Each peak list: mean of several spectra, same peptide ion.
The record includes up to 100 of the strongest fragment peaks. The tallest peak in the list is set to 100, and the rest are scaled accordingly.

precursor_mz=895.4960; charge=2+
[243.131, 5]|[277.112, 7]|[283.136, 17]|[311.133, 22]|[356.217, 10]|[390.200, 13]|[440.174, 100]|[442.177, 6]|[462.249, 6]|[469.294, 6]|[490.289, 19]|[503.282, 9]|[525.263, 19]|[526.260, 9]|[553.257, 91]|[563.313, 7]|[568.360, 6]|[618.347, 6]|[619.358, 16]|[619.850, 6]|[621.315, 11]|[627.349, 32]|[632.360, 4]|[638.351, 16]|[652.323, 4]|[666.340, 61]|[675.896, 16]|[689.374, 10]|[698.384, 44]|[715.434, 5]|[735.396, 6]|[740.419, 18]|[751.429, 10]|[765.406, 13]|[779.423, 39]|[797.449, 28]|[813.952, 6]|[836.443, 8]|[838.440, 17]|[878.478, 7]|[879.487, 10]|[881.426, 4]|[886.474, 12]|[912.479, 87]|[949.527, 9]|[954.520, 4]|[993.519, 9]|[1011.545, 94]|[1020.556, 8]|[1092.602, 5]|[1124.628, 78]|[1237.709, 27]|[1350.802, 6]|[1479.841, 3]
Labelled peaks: y(4) 490.289 | y(5) 627.349 | y(6) 698.384 | y(7) 797.449 | y(8) 912.479 | y(9) 1011.545 | y(10) 1124.628 | y(11) 1237.709 | y(11)(2+) 619.358 | y(12) 1350.802 | y(12)(2+) 675.896 | y(13) 1479.841 | y(13)(2+) 740.419 | y(14)(2+) 813.952 | b(2) 311.133 | b(3) 440.174 | b(4) 553.257 | b(5) 666.340 | b(6) 779.423 | b(7) 878.478 | b(8) 993.519 | a(2) 283.136 | a(4) 525.263 | a(5) 638.351 | a(6) 751.429 | prec-H2O(2+) 886.474 | internal EI 243.131 | internal FE 277.112 | internal EII 356.217 | internal FEI 390.200 | internal EIIL 469.294 | internal FEII 503.282 | a(4) 13C 526.260 | y(11)(2+) 13C 619.850
Candidates:
  YFEIILVDVAHTTIR: 0.99
Elemental formula: C84H132N20O23
Theoretical neutral mass: 1788.9774 Da
Matched intensity: 86%
Residues whose order the peaks leave open: T12-R15

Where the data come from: Sampled organism(s): Zea mays. The fragments were produced by CID.